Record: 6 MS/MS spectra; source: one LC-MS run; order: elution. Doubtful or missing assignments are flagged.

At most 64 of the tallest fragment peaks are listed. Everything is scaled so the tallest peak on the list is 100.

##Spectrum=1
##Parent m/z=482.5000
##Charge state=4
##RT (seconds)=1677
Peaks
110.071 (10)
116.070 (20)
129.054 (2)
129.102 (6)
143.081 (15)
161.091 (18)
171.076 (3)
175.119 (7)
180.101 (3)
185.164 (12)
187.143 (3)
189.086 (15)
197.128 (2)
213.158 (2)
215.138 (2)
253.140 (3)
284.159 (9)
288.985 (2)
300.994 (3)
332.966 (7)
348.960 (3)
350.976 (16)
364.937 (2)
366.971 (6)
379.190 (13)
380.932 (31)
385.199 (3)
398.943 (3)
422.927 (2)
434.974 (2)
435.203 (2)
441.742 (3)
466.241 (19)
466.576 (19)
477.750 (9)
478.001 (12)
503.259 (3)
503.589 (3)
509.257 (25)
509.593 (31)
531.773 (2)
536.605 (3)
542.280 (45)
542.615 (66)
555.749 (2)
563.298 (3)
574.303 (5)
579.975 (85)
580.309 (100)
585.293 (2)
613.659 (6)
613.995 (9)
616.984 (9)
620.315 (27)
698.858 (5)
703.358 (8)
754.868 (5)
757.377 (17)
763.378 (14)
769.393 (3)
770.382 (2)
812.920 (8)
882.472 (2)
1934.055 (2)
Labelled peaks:
m/z 110.07: immonium H
m/z 161.09: a2
m/z 171.08: b2-H2O
m/z 175.12: y1
m/z 185.16: internal LV-CO
m/z 187.14: internal TL-CO
m/z 189.09: b2
m/z 197.13: internal TL-H2O
m/z 213.16: internal LV
m/z 215.14: internal TL
m/z 284.16: b3-H2O
m/z 379.19: y6++
m/z 435.20: y3
m/z 466.24: y12+++
m/z 466.58: y12+++ 13C
m/z 477.75: p-H2O++++
m/z 478.00: p-NH3++++
m/z 509.26: y13+++
m/z 509.59: y13+++ 13C
m/z 542.28: y14+++
m/z 542.62: y14+++ 13C
m/z 563.30: y4
m/z 579.98: y15+++
m/z 580.31: y15+++ 13C
m/z 585.29: y10++
m/z 613.66: y16+++
m/z 614.00: y16+++ 13C
m/z 620.32: y5
m/z 698.86: y12++
m/z 754.87: y13-NH3++
m/z 757.38: y6
m/z 763.38: y13++
m/z 812.92: y14++
Suggested sequence: STLVEARGQQVHGKMER as its M+1 isotope (strong, 90%)
Protein match: Starch-binding domain-containing protein 1 (STBD1, O95210); Residues the ladder does not order: A6-R7, G8-V11, M15-E16

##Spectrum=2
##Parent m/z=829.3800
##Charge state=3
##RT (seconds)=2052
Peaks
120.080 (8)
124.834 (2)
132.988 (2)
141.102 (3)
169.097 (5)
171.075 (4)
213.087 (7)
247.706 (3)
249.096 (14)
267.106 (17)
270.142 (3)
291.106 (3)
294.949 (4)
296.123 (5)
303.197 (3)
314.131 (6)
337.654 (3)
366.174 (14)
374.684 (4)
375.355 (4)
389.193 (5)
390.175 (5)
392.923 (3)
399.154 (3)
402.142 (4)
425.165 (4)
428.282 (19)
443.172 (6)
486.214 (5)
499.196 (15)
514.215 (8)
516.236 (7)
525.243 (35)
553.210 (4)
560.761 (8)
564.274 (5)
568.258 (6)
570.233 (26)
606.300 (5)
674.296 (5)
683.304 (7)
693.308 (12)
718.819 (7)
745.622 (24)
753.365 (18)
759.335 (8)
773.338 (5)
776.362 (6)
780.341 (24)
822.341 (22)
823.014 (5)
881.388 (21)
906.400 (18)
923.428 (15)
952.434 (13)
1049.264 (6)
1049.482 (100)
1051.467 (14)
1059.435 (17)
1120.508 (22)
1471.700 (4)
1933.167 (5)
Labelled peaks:
m/z 120.08: immonium F
m/z 141.10: internal AP-CO
m/z 169.10: internal AP
m/z 213.09: internal PD
m/z 270.14: internal PAT
m/z 291.11: b2-H2O
m/z 296.12: internal PDT-H2O
m/z 314.13: internal PDT
m/z 390.18: b3-H2O
m/z 443.17: internal PDTE
m/z 486.21: internal PATSE
m/z 514.22: internal PDTEA
m/z 516.24: y10-H2O++
m/z 525.24: y10++
m/z 560.76: y11++
m/z 564.27: y5
m/z 693.31: y6
m/z 759.34: b7-H2O
m/z 773.34: y15-NH3++
m/z 780.34: y7
m/z 881.39: y8
m/z 906.40: b8-H2O
m/z 952.43: y9
m/z 1049.48: y10
m/z 1120.51: y11
Suggested sequence: [Acetyl]-EHVPSGQFPDTEAPATSETSNSR (strong, 90%)
Protein match: Starch-binding domain-containing protein 1 (STBD1, O95210); Residues the ladder does not order: E1-E12, T19-R23

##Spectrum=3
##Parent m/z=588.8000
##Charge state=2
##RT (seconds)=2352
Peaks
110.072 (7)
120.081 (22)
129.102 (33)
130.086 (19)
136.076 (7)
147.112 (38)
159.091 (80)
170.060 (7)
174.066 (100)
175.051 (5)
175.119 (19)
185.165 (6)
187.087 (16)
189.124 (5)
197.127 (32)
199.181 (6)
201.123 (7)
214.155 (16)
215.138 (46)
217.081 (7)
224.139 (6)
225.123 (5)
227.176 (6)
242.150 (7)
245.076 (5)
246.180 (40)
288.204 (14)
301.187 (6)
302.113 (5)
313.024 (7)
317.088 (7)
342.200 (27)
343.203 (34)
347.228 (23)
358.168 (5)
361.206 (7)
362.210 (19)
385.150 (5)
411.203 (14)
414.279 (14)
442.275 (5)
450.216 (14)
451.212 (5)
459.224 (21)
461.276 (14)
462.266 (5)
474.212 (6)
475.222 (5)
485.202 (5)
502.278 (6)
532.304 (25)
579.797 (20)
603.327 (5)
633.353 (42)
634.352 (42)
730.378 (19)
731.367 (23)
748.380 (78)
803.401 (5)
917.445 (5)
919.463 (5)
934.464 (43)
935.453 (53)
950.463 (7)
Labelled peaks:
m/z 129.10: y1-H2O
m/z 130.09: y1-NH3
m/z 147.11: y1
m/z 159.09: immonium W
m/z 201.12: internal TV
m/z 214.16: a2
m/z 217.08: internal DT
m/z 224.14: b2-H2O
m/z 225.12: b2-NH3
m/z 242.15: b2
m/z 246.18: y2
m/z 302.11: internal WD
m/z 347.23: y3
m/z 411.20: b3-NH3
m/z 459.22: y8-NH3++
m/z 532.30: y5
m/z 579.80: p-NH3++
m/z 633.35: y6
m/z 634.35: y6 13C
m/z 730.38: y7-H2O
m/z 748.38: y7
m/z 934.46: y8
Suggested sequence: QLWDTANTVK as its M+1 isotope (strong, 85%); else none of these (very weak, 15%)
Protein match: Glycogen [starch] synthase, muscle (GYS1, P13807); Residues the ladder does not order: Q1-L2, A6-N7

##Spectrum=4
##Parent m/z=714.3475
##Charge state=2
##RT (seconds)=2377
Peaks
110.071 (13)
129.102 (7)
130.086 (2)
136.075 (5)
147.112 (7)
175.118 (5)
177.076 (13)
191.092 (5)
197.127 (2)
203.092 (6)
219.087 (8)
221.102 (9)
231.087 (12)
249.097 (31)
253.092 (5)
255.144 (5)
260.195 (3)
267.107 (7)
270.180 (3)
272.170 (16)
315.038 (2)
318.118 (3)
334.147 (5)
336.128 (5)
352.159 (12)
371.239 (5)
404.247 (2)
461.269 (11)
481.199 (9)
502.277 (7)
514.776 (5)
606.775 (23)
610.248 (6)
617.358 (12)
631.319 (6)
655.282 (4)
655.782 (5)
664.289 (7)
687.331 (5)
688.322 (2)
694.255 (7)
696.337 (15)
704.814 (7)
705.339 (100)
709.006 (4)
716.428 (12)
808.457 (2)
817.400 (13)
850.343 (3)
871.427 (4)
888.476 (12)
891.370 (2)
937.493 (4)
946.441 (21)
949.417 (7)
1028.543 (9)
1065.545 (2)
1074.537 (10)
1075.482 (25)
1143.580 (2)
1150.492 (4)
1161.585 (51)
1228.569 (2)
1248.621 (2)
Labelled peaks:
m/z 110.07: immonium H
m/z 129.10: y1-H2O
m/z 130.09: y1-NH3
m/z 147.11: y1
m/z 249.10: b2-H2O
m/z 260.20: y2
m/z 267.11: b2
m/z 336.13: b3-H2O
m/z 404.25: y4
m/z 461.27: y5
m/z 617.36: y7
m/z 694.26: b6-H2O
m/z 705.34: p-H2O++
m/z 716.43: y8
m/z 850.34: b8-H2O
m/z 888.48: y10
m/z 949.42: b9-H2O
m/z 1143.58: y12-H2O
m/z 1150.49: b12-H2O
m/z 1161.59: y12
m/z 1248.62: y13
Suggested sequence: [Acetyl]-HSSWGDVGVGGSLK (very strong, 99%)
Protein match: Starch-binding domain-containing protein 1 (STBD1, O95210); Residues the ladder does not order: S3-W4, G5-D6, G8-V9, G11-S12
Probable co-eluting peptide: VDHEEWEMVPR [z=2] - y1 175.12, y2 272.17, b3 352.16, y3 371.24, b4 481.20, y4 502.28, b5 610.25, y5 631.32, y6 817.40, y7 946.44, y8 1075.48

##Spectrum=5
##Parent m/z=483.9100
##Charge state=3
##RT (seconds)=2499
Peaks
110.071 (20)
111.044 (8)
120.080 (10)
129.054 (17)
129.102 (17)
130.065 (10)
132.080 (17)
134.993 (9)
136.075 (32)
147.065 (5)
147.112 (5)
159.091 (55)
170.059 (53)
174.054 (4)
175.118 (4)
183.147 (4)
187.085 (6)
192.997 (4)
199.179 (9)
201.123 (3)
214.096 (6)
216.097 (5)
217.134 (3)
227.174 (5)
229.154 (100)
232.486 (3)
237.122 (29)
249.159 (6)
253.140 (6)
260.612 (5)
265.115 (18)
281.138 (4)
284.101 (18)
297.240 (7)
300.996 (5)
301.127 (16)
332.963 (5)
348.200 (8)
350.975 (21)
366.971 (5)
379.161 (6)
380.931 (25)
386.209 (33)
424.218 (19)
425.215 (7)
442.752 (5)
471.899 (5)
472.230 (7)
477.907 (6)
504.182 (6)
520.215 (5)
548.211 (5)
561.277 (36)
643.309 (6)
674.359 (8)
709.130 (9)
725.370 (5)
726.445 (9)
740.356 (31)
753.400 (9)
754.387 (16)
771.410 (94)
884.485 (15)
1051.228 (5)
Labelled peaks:
m/z 110.07: immonium H
m/z 129.10: y1-H2O
m/z 136.08: immonium Y
m/z 147.11: y1
m/z 159.09: immonium W
m/z 216.10: internal NT
m/z 237.12: internal TY-CO
m/z 265.12: internal TY
m/z 281.14: y4++
m/z 284.10: b2-NH3
m/z 301.13: b2
m/z 348.20: internal PLH
m/z 379.16: internal NTY
m/z 386.21: y6++
m/z 424.22: y3
m/z 442.75: y7++
m/z 477.91: p-NH3+++
m/z 548.21: b4-NH3
m/z 561.28: y4
m/z 643.31: b10-NH3++
m/z 674.36: y5
m/z 754.39: y6-NH3
m/z 771.41: y6
m/z 884.49: y7
Suggested sequence: WNTYIPLHYNK as its M+1 isotope (moderate, 80%); else WN[Deamidated]TYIPLHYNK (very weak, 5%)
Deamidation and a 13C precursor both add about 1 Da.
Protein match: Starch-binding domain-containing protein 1 (STBD1, O95210)

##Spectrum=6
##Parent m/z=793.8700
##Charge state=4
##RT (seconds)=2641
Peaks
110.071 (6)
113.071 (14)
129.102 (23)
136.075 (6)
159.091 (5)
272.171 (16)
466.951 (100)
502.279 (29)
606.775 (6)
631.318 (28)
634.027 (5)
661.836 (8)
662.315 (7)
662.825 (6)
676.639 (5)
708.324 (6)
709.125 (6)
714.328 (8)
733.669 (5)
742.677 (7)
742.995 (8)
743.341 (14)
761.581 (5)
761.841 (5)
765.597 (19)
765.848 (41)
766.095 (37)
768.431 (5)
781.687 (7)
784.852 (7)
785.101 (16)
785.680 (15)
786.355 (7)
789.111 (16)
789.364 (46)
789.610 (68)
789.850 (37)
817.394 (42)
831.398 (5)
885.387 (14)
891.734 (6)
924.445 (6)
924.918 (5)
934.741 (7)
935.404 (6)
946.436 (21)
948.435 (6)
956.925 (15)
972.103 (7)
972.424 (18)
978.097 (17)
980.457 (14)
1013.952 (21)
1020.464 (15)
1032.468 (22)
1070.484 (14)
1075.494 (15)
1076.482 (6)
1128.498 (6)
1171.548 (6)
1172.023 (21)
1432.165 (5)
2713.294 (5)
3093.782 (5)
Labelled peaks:
m/z 110.07: immonium H
m/z 159.09: immonium W
m/z 272.17: y2
m/z 502.28: y4
m/z 606.78: y9++
m/z 631.32: y5
m/z 743.00: b19+++
m/z 765.60: y25++++
m/z 765.85: y25++++ 13C
m/z 766.10: y25++++ 13C2
m/z 789.36: p-H2O++++
m/z 789.61: p-NH3++++
m/z 817.39: y6
m/z 831.40: b7
m/z 891.73: y22+++
m/z 934.74: b23+++
m/z 946.44: y7
m/z 948.44: y15-NH3++
m/z 956.93: y15++
m/z 972.42: b17-NH3++
m/z 1013.95: y16++
m/z 1020.46: y25+++
m/z 1070.48: y17++
m/z 1075.49: y8
m/z 1171.55: y19++
Suggested sequence: [Acetyl]-AKEEMSLSDLNSQDRVDHEEWEMVPR (strong, 90%)
Protein match: Starch-binding domain-containing protein 1 (STBD1, O95210); Residues the ladder does not order: K2-E4, M5-L7, S8-D9, S12-D17, P25-R26

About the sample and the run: This one is from Homo sapiens. Proteolysis: trypsin. Fragmentation: HCD.